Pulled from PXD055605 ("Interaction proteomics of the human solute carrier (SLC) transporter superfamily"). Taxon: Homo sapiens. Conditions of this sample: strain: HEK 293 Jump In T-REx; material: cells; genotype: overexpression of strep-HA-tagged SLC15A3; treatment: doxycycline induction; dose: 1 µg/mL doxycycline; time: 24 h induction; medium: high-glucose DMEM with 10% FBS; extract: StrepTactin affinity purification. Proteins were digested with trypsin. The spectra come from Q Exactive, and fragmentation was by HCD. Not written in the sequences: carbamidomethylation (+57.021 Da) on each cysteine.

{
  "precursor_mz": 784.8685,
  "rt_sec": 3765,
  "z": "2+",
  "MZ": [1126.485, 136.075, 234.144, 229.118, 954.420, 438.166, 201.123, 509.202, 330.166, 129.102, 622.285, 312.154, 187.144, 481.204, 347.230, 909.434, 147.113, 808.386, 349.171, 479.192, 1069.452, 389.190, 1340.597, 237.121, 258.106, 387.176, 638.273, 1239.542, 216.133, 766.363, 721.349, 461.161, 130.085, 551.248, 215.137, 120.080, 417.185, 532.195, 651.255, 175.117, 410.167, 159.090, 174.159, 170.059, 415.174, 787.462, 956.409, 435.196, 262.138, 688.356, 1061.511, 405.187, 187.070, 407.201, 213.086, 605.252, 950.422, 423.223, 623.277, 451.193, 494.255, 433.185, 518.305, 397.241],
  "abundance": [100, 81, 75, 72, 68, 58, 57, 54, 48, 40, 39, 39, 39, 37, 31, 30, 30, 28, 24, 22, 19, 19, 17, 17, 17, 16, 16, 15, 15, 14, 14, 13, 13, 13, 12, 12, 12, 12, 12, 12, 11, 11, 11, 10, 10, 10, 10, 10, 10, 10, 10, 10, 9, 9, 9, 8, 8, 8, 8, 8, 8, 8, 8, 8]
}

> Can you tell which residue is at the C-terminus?
K (lysine).

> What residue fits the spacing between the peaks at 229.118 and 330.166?
The residue mass of threonine (T) is 101.048, which matches the gap of 101.048.

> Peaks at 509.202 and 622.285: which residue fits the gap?
It works out to 113.083, which fits leucine or isoleucine (L/I) (residue mass 113.084).

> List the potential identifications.
VETLGCTSVICSDK, almost certain

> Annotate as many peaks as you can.
129.102 = y1-H2O | 130.085 = y1-NH3 | 147.113 = y1 | 187.144 = internal TL-CO | 201.123 = a2 | 215.137 = internal TL | 229.118 = b2 | 262.138 = y2 | 312.154 = b3-H2O | 330.166 = b3 | 349.171 = y3 | 509.202 = y4 | 622.285 = y5 | 721.349 = y6 | 808.386 = y7 | 909.434 = y8 | 1126.485 = y10

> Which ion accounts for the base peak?
What appears at m/z 1126.485 is y10, namely the last 10 residues (GCTSVICSDK), charge 1+.

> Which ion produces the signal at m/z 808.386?
The peak at m/z 808.386 belongs to y7, i.e. the last 7 residues (SVICSDK), charge 1+.

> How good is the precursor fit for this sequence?
The deviation from the calculated m/z of 784.8684 is +0.2 ppm.